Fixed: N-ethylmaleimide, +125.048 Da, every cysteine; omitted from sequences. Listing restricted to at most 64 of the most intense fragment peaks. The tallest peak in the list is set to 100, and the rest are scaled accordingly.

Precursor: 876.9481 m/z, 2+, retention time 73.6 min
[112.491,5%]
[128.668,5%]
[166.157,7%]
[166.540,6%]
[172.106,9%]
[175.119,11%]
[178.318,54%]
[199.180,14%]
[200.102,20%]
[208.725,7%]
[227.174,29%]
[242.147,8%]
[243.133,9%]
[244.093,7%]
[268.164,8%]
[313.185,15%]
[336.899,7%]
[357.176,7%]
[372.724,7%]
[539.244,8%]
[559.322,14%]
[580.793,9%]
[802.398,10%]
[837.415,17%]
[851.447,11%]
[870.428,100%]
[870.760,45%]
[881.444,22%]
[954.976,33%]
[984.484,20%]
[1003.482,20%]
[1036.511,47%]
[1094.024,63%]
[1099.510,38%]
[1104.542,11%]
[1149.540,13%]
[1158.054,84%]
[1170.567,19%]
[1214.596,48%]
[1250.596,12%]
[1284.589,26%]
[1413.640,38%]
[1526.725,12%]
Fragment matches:
y9: 1099.510
y12: 1413.640
b2: 227.174
y11: 1284.589
y8: 984.484
y7: 837.415
a2: 199.180
y13: 1526.725
y1: 175.119
int(IEN): 357.176
Match: LLIENADFSLNYGQR (confident, 99%)
Modified residues: none; Molecular formula: C78H121N21O25; Cleavages seen: 7 of 14; Order not shown by the fragments: N5-A6, S9-Q14

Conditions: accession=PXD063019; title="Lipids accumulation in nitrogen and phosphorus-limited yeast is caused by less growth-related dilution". Species in the dataset: Yarrowia lipolytica and Rhodotorula toruloides. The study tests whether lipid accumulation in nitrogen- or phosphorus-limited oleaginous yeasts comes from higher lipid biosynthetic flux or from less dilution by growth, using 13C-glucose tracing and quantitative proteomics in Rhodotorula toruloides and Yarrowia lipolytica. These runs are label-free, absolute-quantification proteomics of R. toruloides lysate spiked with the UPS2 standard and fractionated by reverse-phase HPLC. Peptides were produced with trypsin as the protease. The method of fragmentation was HCD.